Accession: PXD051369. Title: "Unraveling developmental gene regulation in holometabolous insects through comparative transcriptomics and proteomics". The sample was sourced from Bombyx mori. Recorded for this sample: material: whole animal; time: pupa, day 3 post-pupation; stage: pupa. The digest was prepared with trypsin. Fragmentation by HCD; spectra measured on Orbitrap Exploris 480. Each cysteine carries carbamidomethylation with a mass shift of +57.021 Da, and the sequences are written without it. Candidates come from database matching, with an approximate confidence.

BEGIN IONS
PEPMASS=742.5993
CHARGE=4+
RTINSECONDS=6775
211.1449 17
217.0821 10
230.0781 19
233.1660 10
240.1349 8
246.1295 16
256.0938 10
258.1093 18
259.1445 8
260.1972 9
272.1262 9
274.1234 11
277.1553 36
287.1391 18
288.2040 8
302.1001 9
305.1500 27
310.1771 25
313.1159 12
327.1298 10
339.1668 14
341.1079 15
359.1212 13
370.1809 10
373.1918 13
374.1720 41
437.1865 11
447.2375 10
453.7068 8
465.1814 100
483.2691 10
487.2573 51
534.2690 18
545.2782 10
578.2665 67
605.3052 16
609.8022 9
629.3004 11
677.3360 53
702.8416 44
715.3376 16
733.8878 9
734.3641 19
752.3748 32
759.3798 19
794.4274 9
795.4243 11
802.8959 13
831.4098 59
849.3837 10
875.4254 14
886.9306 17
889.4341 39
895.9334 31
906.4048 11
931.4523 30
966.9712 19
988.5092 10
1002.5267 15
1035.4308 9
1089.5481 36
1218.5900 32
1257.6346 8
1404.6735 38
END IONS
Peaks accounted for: 310.1771 = y2+; 447.2375 = y3+; 534.2690 = y4+; 605.3052 = y5+; 752.3748 = y6+; 889.4341 = y7+; 1002.5267 = y8+; 1089.5481 = y9+; 545.2782 = y9++; 1218.5900 = y10+; 609.8022 = y10++; 1404.6735 = y11+; 702.8416 = y11++; 759.3798 = y12++; 802.8959 = y13++; 831.4098 = y14++; 895.9334 = y15++; 931.4523 = y16++; 966.9712 = y17++; 305.1500 = b2+; 465.1814 = b3+; 578.2665 = b4+; 677.3360 = b5+; 734.3641 = b6+; 849.3837 = b7+; 906.4048 = b8+; 886.9306 = y15-H2O++; 287.1391 = b2-H2O+; 277.1553 = a2+; 437.1865 = a3+; 217.0821 = internal-ES; 230.0781 = internal-GDG; 246.1295 = internal-CL-CO; 258.1093 = internal-GEA; 272.1262 = internal-VGD; 274.1234 = internal-CL; 302.1001 = internal-DGE; 359.1212 = internal-GDGE; 373.1918 = internal-CLV
Suggested sequence: (+42.01)-VYCLVGDGEAAEGSIWESLHFASHYK (90%)
Chemical formula: C134H191N33O42S
Calculated mass: 2966.3545 Da
Cleavages seen: 23 of 25
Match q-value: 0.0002
Protein match: transketolase (692848, Q2F645)